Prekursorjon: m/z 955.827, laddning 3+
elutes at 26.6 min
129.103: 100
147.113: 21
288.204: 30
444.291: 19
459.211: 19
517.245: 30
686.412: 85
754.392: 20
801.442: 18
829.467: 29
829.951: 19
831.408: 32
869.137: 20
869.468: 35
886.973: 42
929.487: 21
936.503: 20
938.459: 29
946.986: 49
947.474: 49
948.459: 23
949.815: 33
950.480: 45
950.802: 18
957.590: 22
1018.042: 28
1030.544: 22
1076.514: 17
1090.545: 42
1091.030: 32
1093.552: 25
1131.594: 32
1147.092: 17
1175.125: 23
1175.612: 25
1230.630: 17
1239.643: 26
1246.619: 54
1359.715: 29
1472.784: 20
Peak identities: [(147.11, "y1"), (686.41, "y6"), (801.44, "y7"), (829.95, "y15^2"), (886.97, "y16^2"), (936.50, "y17^2"), (1018.04, "y18^2"), (1175.13, "y21^2"), (869.14, "y23^3"), (517.25, "b4"), (831.41, "b7"), (1093.55, "b9"), (1090.55, "b19^2"), (129.10, "y1-H2O"), (1230.63, "y22-NH3^2"), (1076.51, "b9-NH3"), (1246.62, "b11-H2O"), (949.82, "precursor-H2O^3"), (869.47, "y23^3+i")]
First choice: MEKQTNVYVNGKLIDTTEDPETLVK (0.75); MEKQTNVYVNGKLIDTTQDPETLVK as its M+1 isotope (0.15)
Measured neutral mass: 2864.459 Da

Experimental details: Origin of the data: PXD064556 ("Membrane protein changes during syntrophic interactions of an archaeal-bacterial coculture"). The study covers Nitratidesulfovibrio vulgaris str. Hildenborough and Methanococcus maripaludis S2. Sample conditions: treatment: monoculture; material: whole cells; medium: CCMA medium, anaerobic, 37 °C; time: stationary phase. Digestion protease: trypsin. Data were collected with HCD fragmentation on Orbitrap Exploris 480.